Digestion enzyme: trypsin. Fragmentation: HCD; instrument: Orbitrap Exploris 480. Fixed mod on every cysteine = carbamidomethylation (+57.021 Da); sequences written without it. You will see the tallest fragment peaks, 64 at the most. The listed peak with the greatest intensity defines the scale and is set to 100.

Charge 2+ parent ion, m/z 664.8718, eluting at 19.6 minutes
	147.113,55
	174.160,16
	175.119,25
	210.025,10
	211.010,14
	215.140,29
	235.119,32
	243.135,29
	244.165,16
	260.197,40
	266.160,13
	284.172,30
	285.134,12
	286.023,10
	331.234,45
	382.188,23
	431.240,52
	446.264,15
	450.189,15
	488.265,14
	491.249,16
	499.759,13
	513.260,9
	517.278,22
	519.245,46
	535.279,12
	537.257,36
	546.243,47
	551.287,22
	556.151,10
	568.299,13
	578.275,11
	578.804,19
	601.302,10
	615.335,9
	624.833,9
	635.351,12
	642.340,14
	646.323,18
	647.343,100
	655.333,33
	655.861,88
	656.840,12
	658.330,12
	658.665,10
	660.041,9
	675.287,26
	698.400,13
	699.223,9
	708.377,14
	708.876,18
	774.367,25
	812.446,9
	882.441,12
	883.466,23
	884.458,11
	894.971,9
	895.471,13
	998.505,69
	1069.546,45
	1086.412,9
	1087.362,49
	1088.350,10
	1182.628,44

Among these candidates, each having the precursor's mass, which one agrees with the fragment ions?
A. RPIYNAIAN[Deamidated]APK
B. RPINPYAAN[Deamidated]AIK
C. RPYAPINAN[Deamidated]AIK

C
Matched fragment ions of the b and y series: 3 for A, 11 for B and 13 for C.

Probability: 99%
Assigned peaks: precursor-H2O 2+ at 655.861, b9 at 998.505, y1 at 147.113, b10 at 1069.546, y3 at 331.234, b11 at 1182.628, y2 at 260.197, b8 at 883.466, b9-NH3 2+ at 491.249, y4 at 446.264, b4 at 488.265, b9 2+ at 499.759, b6 at 698.400, b5-NH3 at 568.299, b10 2+ at 535.279, b7 at 812.446